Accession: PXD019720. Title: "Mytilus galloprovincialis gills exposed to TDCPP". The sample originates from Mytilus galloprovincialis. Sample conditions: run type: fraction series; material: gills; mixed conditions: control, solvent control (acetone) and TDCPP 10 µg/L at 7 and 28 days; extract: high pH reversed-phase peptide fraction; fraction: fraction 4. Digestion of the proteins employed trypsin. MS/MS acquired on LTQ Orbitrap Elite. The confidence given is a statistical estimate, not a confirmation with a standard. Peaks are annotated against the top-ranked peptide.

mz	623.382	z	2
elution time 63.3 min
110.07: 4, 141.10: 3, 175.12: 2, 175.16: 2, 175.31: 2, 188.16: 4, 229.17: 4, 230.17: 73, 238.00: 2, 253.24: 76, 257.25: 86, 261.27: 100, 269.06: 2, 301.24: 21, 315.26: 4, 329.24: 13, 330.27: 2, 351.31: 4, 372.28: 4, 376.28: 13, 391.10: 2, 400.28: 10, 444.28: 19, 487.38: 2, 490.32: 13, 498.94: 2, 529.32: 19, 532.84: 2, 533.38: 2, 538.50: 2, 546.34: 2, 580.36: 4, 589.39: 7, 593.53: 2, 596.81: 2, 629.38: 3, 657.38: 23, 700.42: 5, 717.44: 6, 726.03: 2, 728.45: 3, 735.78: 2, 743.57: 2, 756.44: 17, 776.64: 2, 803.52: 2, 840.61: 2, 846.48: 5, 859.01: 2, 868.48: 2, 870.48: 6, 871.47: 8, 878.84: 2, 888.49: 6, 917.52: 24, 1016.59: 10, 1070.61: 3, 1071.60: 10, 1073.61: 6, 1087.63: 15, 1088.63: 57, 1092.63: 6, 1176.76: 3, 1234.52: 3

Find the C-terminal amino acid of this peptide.
It is lysine (K).

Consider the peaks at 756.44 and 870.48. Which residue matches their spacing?
Gap: 114.04 | Match: asparagine (N) | Residue mass: 114.04

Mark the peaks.
376.28 y1
490.32 y2
589.39 y3
717.44 y4
846.48 y5
917.52 y6
329.24 b1
400.28 b2
529.32 b3
657.38 b4
756.44 b5
870.48 b6
700.42 y4-NH3
301.24 a1
372.28 a2
629.38 a4
728.45 a5
230.17 tag ion

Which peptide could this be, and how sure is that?
[TMT6plex]-VAEQVNK[TMT6plex]
Match probability: 99%
Not ruled out: n/a

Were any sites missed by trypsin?
No.

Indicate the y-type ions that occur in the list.
y1, y2, y3, y4, y5 and y6.

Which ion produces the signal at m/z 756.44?
m/z 756.44 is assigned as b5, that is, the first 5 residues (VAEQV), charge 1+.

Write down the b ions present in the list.
b1, b2, b3, b4, b5 and b6.